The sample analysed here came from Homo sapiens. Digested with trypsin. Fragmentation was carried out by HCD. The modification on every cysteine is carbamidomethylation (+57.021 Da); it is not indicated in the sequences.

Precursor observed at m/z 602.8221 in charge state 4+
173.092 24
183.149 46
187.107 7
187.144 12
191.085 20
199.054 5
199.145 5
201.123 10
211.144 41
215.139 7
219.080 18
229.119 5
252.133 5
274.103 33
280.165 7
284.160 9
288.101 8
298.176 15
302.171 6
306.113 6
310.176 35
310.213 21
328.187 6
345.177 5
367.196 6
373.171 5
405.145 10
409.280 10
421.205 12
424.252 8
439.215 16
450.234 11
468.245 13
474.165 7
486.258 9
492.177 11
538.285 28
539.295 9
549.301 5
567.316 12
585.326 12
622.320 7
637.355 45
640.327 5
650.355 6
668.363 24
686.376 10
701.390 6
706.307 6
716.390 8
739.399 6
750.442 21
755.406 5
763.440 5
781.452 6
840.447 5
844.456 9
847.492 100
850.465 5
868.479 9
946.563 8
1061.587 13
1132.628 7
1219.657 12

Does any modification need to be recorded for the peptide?
No modifications to list.

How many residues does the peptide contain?
Its length is 23 residues.

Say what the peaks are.
310.176 y2; 439.215 y3; 538.285 y4; 637.355 y5; 750.442 y6; 847.492 y7; 424.252 y7^2; 946.563 y8; 1061.587 y9; 1132.628 y10; 1219.657 y11; 173.092 b2; 421.205 y3-H2O; 252.133 b3-H2O; 640.327 b7-H2O; 739.399 b8-H2O; 840.447 b9-H2O; 183.149 internal-PL-CO; 187.144 internal-TL-CO; 191.085 internal-SM-CO; 199.145 internal-VV; 201.123 internal-LS; 211.144 internal-PL; 215.139 internal-TL; 219.080 internal-SM; 229.119 internal-VE; 274.103 internal-SAD; 280.165 internal-PLS-H2O; 284.160 internal-TVT-H2O; 288.101 internal-SMS-H2O; 298.176 internal-PLS; 302.171 internal-TVT; 306.113 internal-SMS; 310.213 internal-VPL; 328.187 internal-VVE; 373.171 internal-SADV; 405.145 internal-MSAD; 409.280 internal-VPLV; 486.258 internal-PLSST; 585.326 internal-PLSSTV; 701.390 internal-PLVVEY

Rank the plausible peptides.
ATPLSSTVTLSMSADVPLVVEYK
Posterior probability: 99%
Other contenders: -

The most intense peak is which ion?
At m/z 847.492: y7, corresponding to the last 7 residues (PLVVEYK), charge 1+.

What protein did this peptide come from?
Proliferating cell nuclear antigen (PCNA, P12004), residues 218 to 240.